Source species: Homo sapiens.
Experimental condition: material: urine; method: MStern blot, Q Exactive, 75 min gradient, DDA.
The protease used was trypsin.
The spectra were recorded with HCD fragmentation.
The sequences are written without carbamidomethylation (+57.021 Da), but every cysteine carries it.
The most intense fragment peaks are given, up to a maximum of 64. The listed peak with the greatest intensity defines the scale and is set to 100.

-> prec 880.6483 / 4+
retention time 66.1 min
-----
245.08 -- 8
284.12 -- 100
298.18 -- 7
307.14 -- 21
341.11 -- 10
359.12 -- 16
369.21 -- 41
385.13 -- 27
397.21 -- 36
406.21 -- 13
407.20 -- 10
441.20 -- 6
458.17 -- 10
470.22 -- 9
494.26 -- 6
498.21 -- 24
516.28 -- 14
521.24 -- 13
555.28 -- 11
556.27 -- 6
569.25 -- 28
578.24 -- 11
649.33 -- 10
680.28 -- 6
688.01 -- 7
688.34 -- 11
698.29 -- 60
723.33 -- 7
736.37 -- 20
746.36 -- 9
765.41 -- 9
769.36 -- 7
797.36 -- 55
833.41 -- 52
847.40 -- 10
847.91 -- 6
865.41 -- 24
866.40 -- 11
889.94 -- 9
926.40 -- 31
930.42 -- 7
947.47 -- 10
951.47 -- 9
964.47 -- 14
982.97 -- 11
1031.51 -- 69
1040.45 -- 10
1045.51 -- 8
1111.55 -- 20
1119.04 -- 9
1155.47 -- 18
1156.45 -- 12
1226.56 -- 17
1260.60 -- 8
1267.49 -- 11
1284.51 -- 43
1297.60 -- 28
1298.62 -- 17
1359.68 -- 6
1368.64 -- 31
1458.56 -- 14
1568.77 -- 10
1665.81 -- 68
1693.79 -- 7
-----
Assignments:
307.14	y2 +CK
406.21	y3 +V
521.24	y4 +D
649.33	y5 +K
736.37	y6 +S
865.41	y7 +E
964.47	y8 +V
1111.55	y9 +F
556.27	y9²⁺
1226.56	y10 +D
1297.60	y11 +A
1368.64	y12 +A
1568.77	y14 +SL
1665.81	y15 +P
833.41	y15²⁺
889.94	y16²⁺ +L
947.47	y17²⁺ +D
982.97	y18²⁺ +A
1031.51	y19²⁺ +P
688.01	y19³⁺
1458.56	b12
847.40	y7-H2O
284.12	int PAD
298.18	int LPS
341.11	int END-H2O
359.12	int END
369.21	int PSLA
397.21	int PADL
494.26	int PADLP
688.34	y19³⁺ 13C
Suggested sequence: [Carbamyl]-SHCIAEVENDEMPADLPSLAADFVESKDVCK
Assignment confidence: very strong
Mods: carbamylation on the N-terminus
Theoretical neutral mass: 3518.5640 Da
Bond coverage: 17 of 30
Species: Homo sapiens
Order taken from the database: S1-M12, S18-L19, C30-K31